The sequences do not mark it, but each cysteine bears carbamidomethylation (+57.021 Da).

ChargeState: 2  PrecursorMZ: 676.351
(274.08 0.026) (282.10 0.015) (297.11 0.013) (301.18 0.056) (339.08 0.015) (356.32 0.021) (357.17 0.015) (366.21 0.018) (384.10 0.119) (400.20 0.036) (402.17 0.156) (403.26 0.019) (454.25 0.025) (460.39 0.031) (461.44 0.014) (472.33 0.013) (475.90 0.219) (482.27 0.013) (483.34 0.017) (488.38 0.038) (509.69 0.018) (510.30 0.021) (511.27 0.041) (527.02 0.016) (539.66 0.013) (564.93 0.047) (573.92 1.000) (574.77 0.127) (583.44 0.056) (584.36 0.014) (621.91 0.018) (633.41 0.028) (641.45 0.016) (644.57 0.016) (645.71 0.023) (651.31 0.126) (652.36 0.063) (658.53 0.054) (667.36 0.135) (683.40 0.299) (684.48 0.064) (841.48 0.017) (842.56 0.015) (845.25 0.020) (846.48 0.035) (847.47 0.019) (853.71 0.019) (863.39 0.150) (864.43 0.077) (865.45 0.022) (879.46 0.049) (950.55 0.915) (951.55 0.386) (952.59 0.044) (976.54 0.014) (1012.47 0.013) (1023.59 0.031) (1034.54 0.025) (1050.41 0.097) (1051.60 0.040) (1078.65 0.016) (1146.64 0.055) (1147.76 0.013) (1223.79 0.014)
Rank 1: GESGAPGLP(ox)GIAGPR - fair, 75%; anything else - speculative, 25%
Measured neutral mass: 1350.687 Da
Annotated peaks: 950.55 (y10) | 951.55 (y10 isotope) | 683.40 (y7) | 475.90 (y10++) | 402.17 (b5) | 667.36 (parent-H2O++) | 651.31 (b8-H2O) | 384.10 (b5-H2O) | 684.48 (y7 isotope) | 652.36 (b8-H2O isotope) | 583.44 (y13++) | 511.27 (y11++) | 400.20 (y4) | 1023.59 (b12) | 274.08 (b3) | 403.26 (b5 isotope)

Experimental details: Material from Sus scrofa domesticus was analysed. The sample: material: decellularized breast fatty tissue extracellular matrix. Proteolytic enzyme: trypsin. Measured on LTQ Orbitrap Elite. Expect fragment mass errors of up to 0.5 m/z.